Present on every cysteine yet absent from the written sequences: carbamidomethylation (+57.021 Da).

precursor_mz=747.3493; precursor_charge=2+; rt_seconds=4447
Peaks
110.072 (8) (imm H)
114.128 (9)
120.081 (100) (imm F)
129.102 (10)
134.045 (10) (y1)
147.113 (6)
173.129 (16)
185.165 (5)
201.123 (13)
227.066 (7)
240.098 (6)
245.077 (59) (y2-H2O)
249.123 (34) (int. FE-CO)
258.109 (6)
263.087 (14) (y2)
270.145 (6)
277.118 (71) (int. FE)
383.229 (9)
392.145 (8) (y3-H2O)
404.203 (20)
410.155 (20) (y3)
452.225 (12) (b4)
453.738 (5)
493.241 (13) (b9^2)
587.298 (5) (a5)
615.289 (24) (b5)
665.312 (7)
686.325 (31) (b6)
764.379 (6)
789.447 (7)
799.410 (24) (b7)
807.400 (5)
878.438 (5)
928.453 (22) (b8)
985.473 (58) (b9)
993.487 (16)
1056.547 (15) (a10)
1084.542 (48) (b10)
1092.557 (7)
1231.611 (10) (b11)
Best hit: SVQHYALEGVFED (99%)
Elemental formula: C67H96N16O23; Intensity explained: 78%; Backbone bonds with an ion: 9 of 12; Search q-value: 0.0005; Source protein: Formaldehyde-activating enzyme (fae, A0ABX6EK34); Location: 168-180; Observed mass: 1492.684 Da; Order taken from the database: S1-H4

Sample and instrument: Sample species: Methylocystis hydrogenophila. Experimental condition: strain: SC2; material: cells. Enzyme used for proteolysis: trypsin. Spectra from Q Exactive.